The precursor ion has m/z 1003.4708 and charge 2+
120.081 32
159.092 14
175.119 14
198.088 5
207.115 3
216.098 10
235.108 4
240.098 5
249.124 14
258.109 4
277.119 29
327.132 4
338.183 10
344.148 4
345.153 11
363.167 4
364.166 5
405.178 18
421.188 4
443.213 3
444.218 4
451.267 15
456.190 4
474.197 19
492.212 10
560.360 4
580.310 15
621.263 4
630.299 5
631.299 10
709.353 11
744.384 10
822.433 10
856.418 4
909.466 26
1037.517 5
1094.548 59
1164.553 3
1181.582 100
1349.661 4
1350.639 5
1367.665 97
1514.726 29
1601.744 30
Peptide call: FEQSFWSGQSLEELYR - 99%
PTMs: none
Elemental formula: C92H128N22O29
Calculated monoisotopic mass: 2004.9218 Da
Share of listed intensity explained: 85%
Backbone bonds with an ion: 13 of 15
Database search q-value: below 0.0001
From protein: Tol-Pal system protein TolQ (tolQ, Q57BI0)
Protein's organism: Brucella abortus
Measured neutral mass: 2004.927 Da
Explained peaks: imm(F) (120.081), imm(W) (159.092), y1 (175.119), internal-QS-H2O (198.088), internal-SF-CO (207.115), internal-QS (216.098), internal-SF (235.108), internal-EQ-H2O (240.098), a2 (249.124), internal-EQ (258.109), b2 (277.119), y2 (338.183), internal-QSF (363.167), b3 (405.178), internal-SFW (421.188), y3 (451.267), b4-H2O (474.197), b4 (492.212), y4 (580.310), b5-H2O (621.263), y5 (709.353), y6 (822.433), y7 (909.466), y9 (1094.548), y10-NH3 (1164.553), y10 (1181.582), y11-H2O (1349.661), y11-NH3 (1350.639), y11 (1367.665), y12 (1514.726)

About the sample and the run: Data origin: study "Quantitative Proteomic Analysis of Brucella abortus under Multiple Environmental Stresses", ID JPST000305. In terms of species, the sample is from Brucella abortus. Brucella abortus was exposed for 3 h to seven single stresses (serum, nutrient starvation, acid/heat/salt/osmotic, peroxide/nitric oxide, oxygen deficiency, iron limitation, polymyxin B) and a combined multi-stress, then compared with a control grown in tryptic soy broth. Label-free proteomics quantified the proteome changes, with two biological and two technical replicates per condition. Sample details: strain: 104-M; material: cells. Peptides were generated by digestion with trypsin. The spectra were recorded on Q Exactive.